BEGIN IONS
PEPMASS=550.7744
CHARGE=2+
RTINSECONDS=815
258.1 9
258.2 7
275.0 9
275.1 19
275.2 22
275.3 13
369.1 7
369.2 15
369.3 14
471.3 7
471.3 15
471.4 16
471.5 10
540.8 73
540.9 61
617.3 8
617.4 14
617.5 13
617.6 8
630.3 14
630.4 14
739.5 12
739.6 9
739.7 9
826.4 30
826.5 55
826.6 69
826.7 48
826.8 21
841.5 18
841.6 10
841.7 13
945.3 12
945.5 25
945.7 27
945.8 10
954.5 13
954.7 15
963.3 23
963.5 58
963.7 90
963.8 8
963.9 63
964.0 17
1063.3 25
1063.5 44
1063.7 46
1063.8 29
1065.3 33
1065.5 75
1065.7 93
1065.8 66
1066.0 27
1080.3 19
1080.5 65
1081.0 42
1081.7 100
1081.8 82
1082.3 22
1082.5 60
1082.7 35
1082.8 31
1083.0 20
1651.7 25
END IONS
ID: HHSMHPGGLK
How sure: 85%
Next best: another sequence or form, probability 15%
Mods: none; Chemical formula: C47H73N17O12S; Monoisotopic mass: 1099.5345 Da; Error: -0.3 ppm; Share of listed intensity explained: 15%; Source protein: Large ribosomal subunit protein uL13 (rplM, Q6MSQ6); Position in protein: 77-86; Observed mass: 1099.534 Da; Order not fixed by the main ion series: M4-H5, P6-G8
Annotated peaks:
b2-NH3	258.2
b2	275.2
y5	471.4
b5	630.4
y7	739.5
y8	826.6
b8	841.5
y9-H2O	945.7
b9	954.7
y9	963.7

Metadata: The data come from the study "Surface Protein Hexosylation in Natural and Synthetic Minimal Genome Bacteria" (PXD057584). Organisms in this study: Mycoplasmoides genitalium G37 and Mycoplasma mycoides subsp. capri str. GM12. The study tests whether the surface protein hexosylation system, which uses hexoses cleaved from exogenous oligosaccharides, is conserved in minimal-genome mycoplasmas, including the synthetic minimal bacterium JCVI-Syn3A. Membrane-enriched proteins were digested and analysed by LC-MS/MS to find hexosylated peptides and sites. Stationary-phase cells grown in SP4 with maltose, PBS-washed, osmotically lysed, membranes pelleted at 36,000 x g; Rapigest, reduction/alkylation, trypsin/Lys-C digest, C18 cleanup; nanoLC C18 on Orbitrap Velos Pro, top-18 CID DDA. The sample: strain: JCVI-Syn3A; material: membrane-enriched cell fraction; genotype: synthetic minimal genome; medium: SP4 medium with 3 mg/mL maltose; time: stationary phase; extract: trypsin/Lys-C digest, C18 cleanup. Digestion protease: trypsin. The instrument used was LTQ Orbitrap Velos Pro. Expect fragment mass errors of up to 0.5 m/z.